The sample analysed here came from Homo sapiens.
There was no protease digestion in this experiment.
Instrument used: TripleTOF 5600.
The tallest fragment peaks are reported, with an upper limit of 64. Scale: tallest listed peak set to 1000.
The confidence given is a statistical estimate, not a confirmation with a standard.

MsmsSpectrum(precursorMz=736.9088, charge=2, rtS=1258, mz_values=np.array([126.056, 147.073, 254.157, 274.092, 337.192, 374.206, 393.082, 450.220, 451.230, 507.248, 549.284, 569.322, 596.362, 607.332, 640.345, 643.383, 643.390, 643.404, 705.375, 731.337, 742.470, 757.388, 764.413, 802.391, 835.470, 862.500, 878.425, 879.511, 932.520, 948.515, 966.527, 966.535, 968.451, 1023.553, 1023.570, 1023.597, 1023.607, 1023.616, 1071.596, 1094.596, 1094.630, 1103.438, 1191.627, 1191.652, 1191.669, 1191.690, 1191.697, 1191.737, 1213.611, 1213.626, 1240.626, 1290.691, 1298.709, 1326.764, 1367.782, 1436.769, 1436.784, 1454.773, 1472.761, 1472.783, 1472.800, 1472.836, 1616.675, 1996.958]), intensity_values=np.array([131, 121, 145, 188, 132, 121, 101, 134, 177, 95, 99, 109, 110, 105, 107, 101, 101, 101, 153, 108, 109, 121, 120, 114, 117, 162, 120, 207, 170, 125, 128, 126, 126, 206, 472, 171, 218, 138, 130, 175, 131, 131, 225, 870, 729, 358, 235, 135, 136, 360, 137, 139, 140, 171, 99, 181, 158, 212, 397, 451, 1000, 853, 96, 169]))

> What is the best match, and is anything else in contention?
[Gln->pyro-Glu]-QAVPAGSHVRLNLQ
Match confidence: 0.99

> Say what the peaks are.
147.073	y1
254.157	a3
374.206	y3
450.220	b5
507.248	b6
607.332	b12^2+
643.390	y5
731.337	b8
742.470	y6
862.500	y7-17
879.511	y7
948.515	y8-18
966.535	y8
1023.570	y9
1094.596	y10
1191.652	y11
1213.626	b12
1290.691	y12
1298.709	a13
1326.764	b13
1472.783	parent

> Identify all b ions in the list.
b5, b6, b8, b12 and b13.

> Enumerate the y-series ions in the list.
y1, y3, y5, y6, y7, y8, y9, y10, y11 and y12.